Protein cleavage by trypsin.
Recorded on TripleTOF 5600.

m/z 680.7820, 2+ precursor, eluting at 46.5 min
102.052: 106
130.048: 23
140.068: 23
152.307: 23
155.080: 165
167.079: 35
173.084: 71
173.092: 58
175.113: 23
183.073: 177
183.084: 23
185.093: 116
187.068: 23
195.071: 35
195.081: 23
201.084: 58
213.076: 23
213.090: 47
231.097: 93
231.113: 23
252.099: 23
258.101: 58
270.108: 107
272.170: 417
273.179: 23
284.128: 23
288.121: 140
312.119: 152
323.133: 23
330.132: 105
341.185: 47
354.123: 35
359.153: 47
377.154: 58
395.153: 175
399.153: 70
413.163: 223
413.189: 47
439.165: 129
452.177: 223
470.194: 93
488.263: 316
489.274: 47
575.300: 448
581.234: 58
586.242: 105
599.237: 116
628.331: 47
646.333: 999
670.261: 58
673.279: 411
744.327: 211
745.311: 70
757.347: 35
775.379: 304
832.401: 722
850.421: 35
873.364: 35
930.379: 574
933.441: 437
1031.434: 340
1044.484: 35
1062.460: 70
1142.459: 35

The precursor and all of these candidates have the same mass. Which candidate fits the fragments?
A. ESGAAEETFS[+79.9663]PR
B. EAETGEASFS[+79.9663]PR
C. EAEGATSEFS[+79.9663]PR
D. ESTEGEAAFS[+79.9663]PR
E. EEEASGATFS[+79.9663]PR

B, that is, EAETGEASFS[+79.9663]PR. Matched b and y ion counts: 3 for A, 9 for B, 7 for C, 3 for D and 3 for E.

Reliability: confident, 99%
Interpreted peaks: 646.333 is y6-H3PO4, 832.401 is y8-H3PO4, 930.379 is y8, 575.300 is y5-H3PO4, 933.441 is y9-H3PO4, 272.170 is y2, 673.279 is y5, 1031.434 is y9, 488.263 is y4-H3PO4, 775.379 is y7-H3PO4, 413.163 is b4-H2O, 744.327 is y6, 183.073 is b2-H2O, 312.119 is b3-H2O, 288.121 is int. ETG, 439.165 is y3, 599.237 is b6-H2O, 270.108 is int. ETG-H2O, 586.242 is y4, 330.132 is b3, 231.097 is int. ET, 470.194 is b5-H2O, 670.261 is b7-H2O, 173.092 is a2, 201.084 is b2, 213.090 is int. ET-H2O, 873.364 is y7, 1142.459 is y10-H2O